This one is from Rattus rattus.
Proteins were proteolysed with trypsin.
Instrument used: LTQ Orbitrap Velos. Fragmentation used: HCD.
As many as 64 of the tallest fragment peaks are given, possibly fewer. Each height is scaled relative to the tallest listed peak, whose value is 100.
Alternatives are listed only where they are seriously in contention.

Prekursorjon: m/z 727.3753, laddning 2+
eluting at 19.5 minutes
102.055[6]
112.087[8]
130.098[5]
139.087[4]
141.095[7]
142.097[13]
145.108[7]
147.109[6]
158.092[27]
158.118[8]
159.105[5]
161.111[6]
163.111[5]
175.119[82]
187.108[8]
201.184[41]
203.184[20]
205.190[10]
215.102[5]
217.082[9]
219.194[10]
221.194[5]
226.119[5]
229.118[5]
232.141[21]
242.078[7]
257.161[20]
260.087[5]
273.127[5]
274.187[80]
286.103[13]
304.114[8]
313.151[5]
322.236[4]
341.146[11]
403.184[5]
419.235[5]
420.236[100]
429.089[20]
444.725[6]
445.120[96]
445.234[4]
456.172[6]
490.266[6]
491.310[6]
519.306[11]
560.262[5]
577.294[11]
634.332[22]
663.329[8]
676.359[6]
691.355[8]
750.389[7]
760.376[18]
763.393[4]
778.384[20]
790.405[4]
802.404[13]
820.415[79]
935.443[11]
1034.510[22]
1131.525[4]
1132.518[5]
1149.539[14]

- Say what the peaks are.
  420.236,b1
175.119,y1
274.187,y2
820.415,y8
158.092,y1-NH3
634.332,b3
1034.510,y10
257.161,y2-NH3
778.384,b5
760.376,b5-H2O
286.103,int(SSE-H2O)
802.404,y8-H2O
577.294,y5
519.306,b2
935.443,y9
217.082,int(SE)
304.114,int(SSE)
691.355,b4
187.108,int(SV)
112.087,Imm-R-NH3
750.389,a5
242.078,int(DGS-H2O)
676.359,y6
490.266,y4
102.055,Imm-E
491.310,a2
403.184,int(VSSE)
215.102,int(VD)
229.118,int(EV)
260.087,int(DGS)
560.262,y5-NH3
763.393,y7

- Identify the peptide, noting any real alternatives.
  1. (itraq8)-DVDGSVSSEVR, probability 99%

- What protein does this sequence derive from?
  Lipolysis-stimulated lipoprotein receptor (Lsr, Q9WU74, Rattus norvegicus), residues 321 to 331.